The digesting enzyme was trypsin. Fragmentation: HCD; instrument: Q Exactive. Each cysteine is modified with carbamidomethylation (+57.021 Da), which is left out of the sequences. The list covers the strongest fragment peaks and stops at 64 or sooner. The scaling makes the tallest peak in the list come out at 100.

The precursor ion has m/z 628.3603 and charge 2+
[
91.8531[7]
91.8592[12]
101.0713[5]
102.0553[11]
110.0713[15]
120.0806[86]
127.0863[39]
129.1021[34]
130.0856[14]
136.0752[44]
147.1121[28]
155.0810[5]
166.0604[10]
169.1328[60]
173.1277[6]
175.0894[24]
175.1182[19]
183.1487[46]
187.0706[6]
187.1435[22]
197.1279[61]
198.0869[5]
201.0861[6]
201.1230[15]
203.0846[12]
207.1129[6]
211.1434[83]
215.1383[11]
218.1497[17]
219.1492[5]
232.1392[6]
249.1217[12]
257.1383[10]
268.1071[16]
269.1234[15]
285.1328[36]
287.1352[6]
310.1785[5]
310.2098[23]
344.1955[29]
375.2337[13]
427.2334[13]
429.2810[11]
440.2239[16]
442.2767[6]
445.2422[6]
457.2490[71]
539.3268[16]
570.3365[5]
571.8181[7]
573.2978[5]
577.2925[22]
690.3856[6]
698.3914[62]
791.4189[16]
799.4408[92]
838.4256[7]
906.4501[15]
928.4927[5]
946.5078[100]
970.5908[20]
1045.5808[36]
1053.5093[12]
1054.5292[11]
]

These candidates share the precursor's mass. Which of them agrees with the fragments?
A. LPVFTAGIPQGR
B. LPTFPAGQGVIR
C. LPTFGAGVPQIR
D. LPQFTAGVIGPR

A, sequence LPVFTAGIPQGR. Matched fragment ions of the b and y series: 11 for A, 4 for B, 4 for C and 5 for D.

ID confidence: almost certain, 99%
What each peak is: y1 at 175.1182; y2 at 232.1392; y4 at 457.2490; y5 at 570.3365; y7 at 698.3914; y8 at 799.4408; y9 at 946.5078; y10 at 1045.5808; y11²⁺ at 571.8181; b2 at 211.1434; b3 at 310.2098; y4-NH3 at 440.2239; y9-H2O at 928.4927; a2 at 183.1487; PV-CO internal at 169.1328; PV internal at 197.1279; FT internal at 249.1217; PVF internal at 344.1955; PVFT internal at 445.2422; PVFTAG internal at 573.2978; imm Q at 101.0713; imm F at 120.0806